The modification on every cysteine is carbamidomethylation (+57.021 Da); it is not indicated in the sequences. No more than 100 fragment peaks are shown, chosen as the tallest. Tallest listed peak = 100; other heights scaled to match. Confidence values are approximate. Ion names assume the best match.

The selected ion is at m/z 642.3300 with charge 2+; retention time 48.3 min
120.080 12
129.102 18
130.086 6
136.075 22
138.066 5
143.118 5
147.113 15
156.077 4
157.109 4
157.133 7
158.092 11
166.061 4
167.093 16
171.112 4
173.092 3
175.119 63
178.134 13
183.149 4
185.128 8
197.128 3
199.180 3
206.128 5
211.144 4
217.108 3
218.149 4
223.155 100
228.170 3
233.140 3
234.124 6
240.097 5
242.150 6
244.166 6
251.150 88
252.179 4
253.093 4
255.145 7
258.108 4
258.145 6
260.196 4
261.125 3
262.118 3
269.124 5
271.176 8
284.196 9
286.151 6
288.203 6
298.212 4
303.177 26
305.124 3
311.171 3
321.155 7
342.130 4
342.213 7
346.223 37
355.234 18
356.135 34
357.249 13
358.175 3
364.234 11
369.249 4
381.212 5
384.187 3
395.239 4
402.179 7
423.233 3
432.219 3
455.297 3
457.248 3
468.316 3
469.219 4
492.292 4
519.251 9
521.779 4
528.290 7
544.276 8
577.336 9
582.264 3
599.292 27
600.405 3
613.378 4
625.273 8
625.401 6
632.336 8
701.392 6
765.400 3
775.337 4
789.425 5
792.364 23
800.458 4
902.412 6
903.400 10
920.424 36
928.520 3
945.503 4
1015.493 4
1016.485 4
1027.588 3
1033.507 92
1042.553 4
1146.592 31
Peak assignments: {"175.119": "y1", "303.177": "y2", "432.219": "y3", "519.251": "y4", "632.336": "y5", "792.364": "y6", "920.424": "y7", "1033.507": "y8", "1146.592": "y9", "251.150": "b2", "364.234": "b3", "492.292": "b4", "765.400": "b6", "157.109": "y1-H2O", "158.092": "y1-NH3", "286.151": "y2-NH3", "775.337": "y6-NH3", "902.412": "y7-H2O", "903.400": "y7-NH3", "1015.493": "y8-H2O", "1016.485": "y8-NH3", "233.140": "b2-H2O", "346.223": "b3-H2O", "223.155": "a2", "240.097": "internal EQ-H2O", "242.150": "internal LQ", "258.108": "internal EQ", "355.234": "internal LLQ", "402.179": "internal LQC"}
Candidate peptides:
1. HLLQCLSEQR, 0.99
PTMs: only the fixed ones; Chemical formula: C53H90N18O17S; Precursor error: +0.2 ppm; Explained intensity: 57%; Source protein: Zinc finger and BTB domain-containing protein 18 (ZBTB18, Q99592); Residues: 9-18; Organism: Homo sapiens

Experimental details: Material from Homo sapiens was analysed. Recorded for this sample: clinical group: histologically normal; time: fetal; material: brain; extract: basic reversed-phase peptide fractionation; method: basic reversed-phase fractionation, LTQ Orbitrap Elite; fraction: 22. For digestion, trypsin was used. The data were collected using HCD fragmentation.